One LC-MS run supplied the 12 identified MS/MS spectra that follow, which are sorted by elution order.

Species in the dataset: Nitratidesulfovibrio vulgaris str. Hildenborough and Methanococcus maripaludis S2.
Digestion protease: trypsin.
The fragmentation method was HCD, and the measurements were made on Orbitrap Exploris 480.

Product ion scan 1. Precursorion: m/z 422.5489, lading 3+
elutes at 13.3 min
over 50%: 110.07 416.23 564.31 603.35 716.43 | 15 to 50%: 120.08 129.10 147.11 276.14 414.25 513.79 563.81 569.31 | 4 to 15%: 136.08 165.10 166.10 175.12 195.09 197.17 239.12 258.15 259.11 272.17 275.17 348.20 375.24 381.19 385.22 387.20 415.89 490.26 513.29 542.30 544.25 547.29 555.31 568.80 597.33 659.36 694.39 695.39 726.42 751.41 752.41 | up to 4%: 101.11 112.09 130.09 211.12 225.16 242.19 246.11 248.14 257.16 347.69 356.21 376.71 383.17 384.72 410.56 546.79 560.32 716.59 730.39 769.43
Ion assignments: H immonium (110.07), y1-H2O (129.10), y1 (147.11), Y immonium (136.08), b2 (239.12), y5-NH3 (542.30), b5 (544.25), b4 (381.19), a2 (211.12), y1-NH3 (130.09), K immonium (101.11)
Proposed peptides:
1. HTAAYYANLNK | 0.85

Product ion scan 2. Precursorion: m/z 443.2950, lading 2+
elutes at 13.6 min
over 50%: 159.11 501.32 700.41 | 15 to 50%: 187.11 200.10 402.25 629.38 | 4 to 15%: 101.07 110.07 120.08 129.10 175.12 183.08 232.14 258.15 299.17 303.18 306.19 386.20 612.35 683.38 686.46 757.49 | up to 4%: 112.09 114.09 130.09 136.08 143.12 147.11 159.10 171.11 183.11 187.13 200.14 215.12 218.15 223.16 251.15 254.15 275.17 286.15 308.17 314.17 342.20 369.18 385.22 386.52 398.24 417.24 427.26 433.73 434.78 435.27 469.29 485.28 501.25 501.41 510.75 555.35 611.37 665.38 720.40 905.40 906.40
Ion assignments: y1-H2O (129.10), y7 (757.49), y6 (686.46), precursor-NH3(2+) (434.78), y2 (218.15), y1 (147.11), b2 (200.14), y1-NH3 (130.09), b2-NH3 (183.11), b5 (555.35)
Proposed peptides:
1. KALEIIAK | 0.90

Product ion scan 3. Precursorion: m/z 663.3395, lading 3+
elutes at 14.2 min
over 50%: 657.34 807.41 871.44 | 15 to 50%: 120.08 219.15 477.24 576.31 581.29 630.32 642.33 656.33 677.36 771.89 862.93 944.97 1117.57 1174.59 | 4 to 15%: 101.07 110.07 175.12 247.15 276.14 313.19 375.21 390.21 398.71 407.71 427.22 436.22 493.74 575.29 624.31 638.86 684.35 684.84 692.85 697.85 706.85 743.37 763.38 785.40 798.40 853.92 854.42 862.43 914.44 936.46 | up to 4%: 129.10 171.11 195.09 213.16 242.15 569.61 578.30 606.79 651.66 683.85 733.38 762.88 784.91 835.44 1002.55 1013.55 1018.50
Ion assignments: y9 (871.44), y16(2+) (807.41), precursor-H2O(3+) (657.34), y7 (677.36), a2 (219.15), y6 (576.31), y15(2+) (771.89), y18(3+) (630.32), y17-NH3(2+) (862.93), y5 (477.24), y18(2+) (944.97), F immonium (120.08), y17(3+) (581.29), b10 (1117.57), b11 (1174.59), b12(2+) (656.33), y17-H2O(2+) (862.43), y9(2+) (436.22), H immonium (110.07), b2 (247.15), b13(2+) (706.85), Q immonium (101.07), y9-H2O(2+) (427.22), b3 (375.21), y16-H2O(2+) (798.40), b13-H2O(2+) (697.85), y14(2+) (743.37), y9-NH3 (854.42), int. FQ (276.14), y8(2+) (407.71), y13-NH3(2+)+i (684.84), y8-H2O(2+) (398.71), y15-NH3(2+) (763.38), y13(2+) (692.85), y18-NH3(2+) (936.46), y4 (390.21), y10(2+) (493.74), y1 (175.12), y13-NH3(2+) (684.35), b9 (1002.55), int. GH (195.09), y13-H2O(2+) (683.85), y15-H2O(2+) (762.88)
Proposed peptides:
1. VFQAGTRLEDGHTVSTGGR | 0.99

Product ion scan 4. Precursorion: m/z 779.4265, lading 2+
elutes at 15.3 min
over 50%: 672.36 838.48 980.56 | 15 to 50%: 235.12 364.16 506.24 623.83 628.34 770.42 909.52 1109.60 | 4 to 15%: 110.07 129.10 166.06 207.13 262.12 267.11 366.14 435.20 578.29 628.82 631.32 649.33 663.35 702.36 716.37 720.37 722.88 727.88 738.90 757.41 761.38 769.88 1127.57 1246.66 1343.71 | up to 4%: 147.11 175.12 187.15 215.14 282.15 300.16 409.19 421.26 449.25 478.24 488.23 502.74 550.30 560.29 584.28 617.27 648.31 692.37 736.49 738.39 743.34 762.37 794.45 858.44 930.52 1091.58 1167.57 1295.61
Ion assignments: y13(2+) (672.36), y8 (838.48), y10 (980.56), y11 (1109.60), int. PH (235.12), y9 (909.52), int. PHEAA (506.24), precursor-H2O(2+) (770.42), y12(2+) (623.83), y6 (628.34), int. PHE (364.16), y12 (1246.66), int. PHEA (435.20), b7 (720.37), y13-H2O(2+) (663.35), y13 (1343.71), b6 (649.33), b7-H2O (702.36), int. PH-CO (207.13), b5 (578.29), H immonium (110.07), y14(2+) (722.88), int. HE (267.11), b6-H2O (631.32), b5-H2O (560.29), b4 (449.25), int. HEAA (409.19), a2 (187.15), int. TTP (300.16), y11-H2O (1091.58), a5 (550.30), b14(2+) (692.37), b2 (215.14), y1 (175.12), a4 (421.26), int. TTP-H2O (282.15)
Proposed peptides:
1. LTPHEAAPLPGTTPR | 0.99

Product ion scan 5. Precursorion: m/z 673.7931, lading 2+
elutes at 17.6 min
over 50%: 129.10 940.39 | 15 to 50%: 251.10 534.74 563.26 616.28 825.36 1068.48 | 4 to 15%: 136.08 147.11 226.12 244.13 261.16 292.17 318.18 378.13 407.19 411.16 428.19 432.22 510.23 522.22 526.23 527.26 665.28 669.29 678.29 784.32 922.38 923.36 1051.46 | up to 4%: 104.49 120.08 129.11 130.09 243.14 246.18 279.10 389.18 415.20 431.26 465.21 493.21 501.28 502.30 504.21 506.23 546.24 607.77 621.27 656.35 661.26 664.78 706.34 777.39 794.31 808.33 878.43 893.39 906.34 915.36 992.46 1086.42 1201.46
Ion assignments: y1-H2O (129.10), y8 (940.39), y9(2+) (534.74), a2 (251.10), y7 (825.36), y10(2+) (616.28), y9 (1068.48), y5 (563.26), y6 (678.29), b4 (522.22), y8-NH3 (923.36), y9-NH3(2+) (526.23), y4 (432.22), y3 (318.18), y1 (147.11), Y immonium (136.08), precursor-NH3(2+) (665.28), b6 (784.32), int. YK (292.17), b5 (669.29), y2 (261.16), int. DFD (378.13), b3 (407.19), y8-H2O (922.38), y2-NH3 (244.13), y9-NH3 (1051.46), y1-NH3 (130.09), y7-NH3 (808.33), precursor-H2O(2+) (664.78), b4-H2O (504.21), int. KDFD (506.23), b2 (279.10), b3-H2O (389.18), b7 (915.36), y10-NH3(2+) (607.77), F immonium (120.08), y4-NH3 (415.20), y5-NH3 (546.24), y6-NH3 (661.26), b9 (1086.42)
Proposed peptides:
1. DYKDFDMNGNK | 0.99

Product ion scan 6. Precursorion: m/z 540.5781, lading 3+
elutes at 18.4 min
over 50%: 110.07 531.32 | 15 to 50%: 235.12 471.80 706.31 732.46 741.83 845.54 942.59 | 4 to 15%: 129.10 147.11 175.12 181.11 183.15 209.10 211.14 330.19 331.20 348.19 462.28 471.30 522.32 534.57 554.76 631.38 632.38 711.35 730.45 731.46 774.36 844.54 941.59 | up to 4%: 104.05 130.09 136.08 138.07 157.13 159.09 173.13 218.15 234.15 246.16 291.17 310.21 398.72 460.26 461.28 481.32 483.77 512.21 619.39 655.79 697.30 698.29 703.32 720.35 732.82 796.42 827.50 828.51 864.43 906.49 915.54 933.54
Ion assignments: H immonium (110.07), y12(2+) (741.83), y11(2+) (706.31), b2 (209.10), y8(2+) (554.76), y1 (175.12), a2 (181.11), y6-NH3 (774.36), precursor-H2O(3+) (534.57), y10(2+) (655.79), M immonium (104.05), y12-H2O(2+) (732.82), y5-NH3 (703.32), b5 (512.21), b6 (698.29), W immonium (159.09), y11-H2O(2+) (697.30), y5 (720.35), y3 (460.26)
Proposed peptides:
1. HATSDWMAMERER | 0.99
Likely also present: HPLVGIIGGSK [z=2] - y1 (147.11), y2 (234.15), b2 (235.12), y3 (291.17), y4 (348.19), y7 (631.38), y8 (730.45)

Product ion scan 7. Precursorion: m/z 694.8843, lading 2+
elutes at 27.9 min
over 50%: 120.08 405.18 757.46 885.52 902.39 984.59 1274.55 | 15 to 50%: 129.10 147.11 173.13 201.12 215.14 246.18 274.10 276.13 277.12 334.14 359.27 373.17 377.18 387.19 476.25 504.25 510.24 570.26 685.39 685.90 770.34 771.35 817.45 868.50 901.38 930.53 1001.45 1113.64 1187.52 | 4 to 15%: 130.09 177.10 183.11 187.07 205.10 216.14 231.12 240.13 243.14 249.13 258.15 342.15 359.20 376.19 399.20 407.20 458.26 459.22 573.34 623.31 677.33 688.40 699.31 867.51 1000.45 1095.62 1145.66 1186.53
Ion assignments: F immonium (120.08), y8 (885.52), y7 (757.46), y9 (984.59), b4 (405.18), y8-NH3 (868.50), y1-H2O (129.10), y1 (147.11), b3 (276.13), a4 (377.18), a5 (476.25), y10 (1113.64), int. GFE (334.14), y3 (359.27), b5 (504.25), y2 (246.18), y1-NH3 (130.09), y10-H2O (1095.62), int. VQGN (399.20), int. FEV (376.19)
Proposed peptides:
1. AGFEVQGNNILVK | 0.99
Likely also present: ISGEVMAEYMEK [z=2] - b2 (201.12), b3 (258.15), b4 (387.19), y3 (407.20), y4 (570.26), y5 (699.31), y7 (901.38), y8 (1000.45)

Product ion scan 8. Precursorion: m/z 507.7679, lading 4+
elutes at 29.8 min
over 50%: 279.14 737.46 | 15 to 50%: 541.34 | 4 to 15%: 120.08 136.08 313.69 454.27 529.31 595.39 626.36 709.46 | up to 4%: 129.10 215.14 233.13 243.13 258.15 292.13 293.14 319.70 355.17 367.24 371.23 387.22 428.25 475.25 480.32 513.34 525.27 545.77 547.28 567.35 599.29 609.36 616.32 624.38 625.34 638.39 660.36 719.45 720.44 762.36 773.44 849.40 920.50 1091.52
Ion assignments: y5 (626.36), F immonium (120.08), y5(2+) (313.69), y4 (529.31), Y immonium (136.08), b5-NH3 (599.29), b9-H2O(2+) (545.77), y6 (773.44), y8(2+) (525.27), b7-NH3 (849.40), b6-NH3 (762.36), y7 (920.50), b5 (616.32), y10(2+) (625.34), b3-NH3 (355.17), y6(2+) (387.22), b9-NH3 (1091.52)
Proposed peptides:
1. QSRPFYSLEFFPPKER | 0.90
Likely also present: KEIGLPVPY [z=2] - b2 (258.15), y2 (279.14), b3 (371.23), b4 (428.25), b5 (541.34), b6 (638.39), b7 (737.46)

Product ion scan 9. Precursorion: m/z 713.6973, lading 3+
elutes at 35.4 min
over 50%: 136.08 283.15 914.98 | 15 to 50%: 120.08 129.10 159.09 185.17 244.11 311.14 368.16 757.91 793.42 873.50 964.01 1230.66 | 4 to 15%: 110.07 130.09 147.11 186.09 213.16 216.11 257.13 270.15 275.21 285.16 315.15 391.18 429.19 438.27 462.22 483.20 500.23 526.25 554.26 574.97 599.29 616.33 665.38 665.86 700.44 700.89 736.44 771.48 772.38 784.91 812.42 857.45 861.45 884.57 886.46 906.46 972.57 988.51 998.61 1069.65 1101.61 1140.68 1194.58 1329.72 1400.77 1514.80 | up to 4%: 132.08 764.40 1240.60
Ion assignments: Y immonium (136.08), a2 (283.15), y16(2+) (914.98), y14(2+) (793.42), F immonium (120.08), y10 (1230.66), b2 (311.14), y13(2+) (757.91), y1-H2O (129.10), y7 (873.50), b3 (368.16), W immonium (159.09), int. GW (244.11), y11 (1329.72), y15(2+) (886.46), y6 (736.44), y9 (1101.61), y16-NH3(2+) (906.46), y12(2+) (700.89), y17(2+) (988.51), y1 (147.11), y2 (275.21), y8 (972.57), int. ANA (257.13), int. GW-CO (216.11), H immonium (110.07), y3 (438.27), y12 (1400.77), int. AN (186.09), int. NAV (285.16), int. GWA (315.15), y1-NH3 (130.09), int. FGW (391.18), y13 (1514.80), int. GWAN (429.19), int. FGWA (462.22), y14-NH3(2+) (784.91)
Proposed peptides:
1. YFGWANAVEEVHANLYKK | 0.99
Likely also present: STVAANLAAGLALAGK [z=2] - y8 (700.44), y9 (771.48), y11 (998.61), y12 (1069.65), y13 (1140.68)

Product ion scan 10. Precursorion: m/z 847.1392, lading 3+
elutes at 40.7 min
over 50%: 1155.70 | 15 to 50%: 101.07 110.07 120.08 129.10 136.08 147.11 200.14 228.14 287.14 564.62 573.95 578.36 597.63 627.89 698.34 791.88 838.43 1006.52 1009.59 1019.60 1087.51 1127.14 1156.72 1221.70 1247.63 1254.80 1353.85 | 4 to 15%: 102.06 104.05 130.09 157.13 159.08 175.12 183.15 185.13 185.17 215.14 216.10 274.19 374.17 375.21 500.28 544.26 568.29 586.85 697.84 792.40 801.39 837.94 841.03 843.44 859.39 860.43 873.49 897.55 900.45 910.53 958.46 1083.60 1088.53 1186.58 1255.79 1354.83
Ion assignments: y10 (1155.70), y1-H2O (129.10), y10(2+) (578.36), Q immonium (101.07), y20(2+) (1127.14), b10 (1087.51), y11 (1254.80), y1 (147.11), y11(2+) (627.89), y18(2+) (1019.60), y12 (1353.85), b3 (287.14), b8 (859.39), y15(2+) (841.03), E immonium (102.06), b11 (1186.58), b2 (159.08), y19(2+) (1083.60), y1-NH3 (130.09), b4 (374.17), y16(2+) (897.55), b9 (958.46)
Proposed peptides:
1. TGQSQDEIVEVVVPTEKVIELVK | 0.99

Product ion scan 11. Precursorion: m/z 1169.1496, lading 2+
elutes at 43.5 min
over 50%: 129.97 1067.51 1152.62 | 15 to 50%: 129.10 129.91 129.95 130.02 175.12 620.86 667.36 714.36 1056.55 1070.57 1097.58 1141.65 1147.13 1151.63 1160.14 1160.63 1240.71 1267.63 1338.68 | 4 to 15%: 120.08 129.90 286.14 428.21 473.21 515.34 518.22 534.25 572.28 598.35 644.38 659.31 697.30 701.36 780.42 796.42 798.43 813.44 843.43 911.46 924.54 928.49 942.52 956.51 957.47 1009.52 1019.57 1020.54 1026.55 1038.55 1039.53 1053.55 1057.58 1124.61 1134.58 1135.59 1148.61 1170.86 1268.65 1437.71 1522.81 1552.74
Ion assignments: precursor-NH3(2+) (1160.63), y10(2+) (620.86), y10 (1240.71), y1 (175.12), y11-NH3 (1338.68), precursor-H2O(2+) (1160.14), b11 (1097.58), y18(2+) (1019.57), y8 (1026.55), b4 (428.21), y4 (515.34), b8 (798.43), y5 (644.38), b8-H2O (780.42), y13-NH3 (1522.81)
Proposed peptides:
1. LGEQIASVLADLTPREEQVLR | 0.90

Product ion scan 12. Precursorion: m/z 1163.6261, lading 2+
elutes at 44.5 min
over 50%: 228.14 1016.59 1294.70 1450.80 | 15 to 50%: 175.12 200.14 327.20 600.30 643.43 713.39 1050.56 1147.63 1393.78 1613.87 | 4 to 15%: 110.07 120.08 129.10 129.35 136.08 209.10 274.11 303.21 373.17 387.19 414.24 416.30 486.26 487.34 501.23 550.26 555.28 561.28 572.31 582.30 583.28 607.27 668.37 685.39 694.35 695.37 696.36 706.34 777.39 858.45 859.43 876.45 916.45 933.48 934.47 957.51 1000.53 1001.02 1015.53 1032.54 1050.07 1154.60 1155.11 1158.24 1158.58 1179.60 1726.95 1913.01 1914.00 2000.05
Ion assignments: y9 (1016.59), y11 (1294.70), y13 (1450.80), b2 (228.14), a2 (200.14), y10 (1147.63), y14 (1613.87), b6 (600.30), b3 (327.20), b7 (713.39), y6 (643.43), y1 (175.12), y12 (1393.78), b9 (933.48), b10 (1032.54), b8 (876.45), y15 (1726.95), precursor-NH3(2+) (1155.11), b6-NH3 (583.28), y18(2+) (1000.53), y4 (487.34), b4 (414.24), b7-NH3 (696.36), int. VSGE (373.17), y2 (303.21), int. SGEL (387.19), y17+i (1914.00), Y immonium (136.08), b11 (1179.60), y19(2+) (1050.07), b8-NH3 (859.43), a7 (685.39), b9-NH3 (916.45), int. SGE (274.11), y18 (2000.05), precursor-H2O(2+) (1154.60), b7-H2O (695.37), F immonium (120.08), y17 (1913.01), a6 (572.31), b6-H2O (582.30), b8-H2O (858.45), b10-NH3 (1015.53), y3 (416.30)
Proposed peptides:
1. NIVSGELYGVFMPFEGVAIKR | 0.99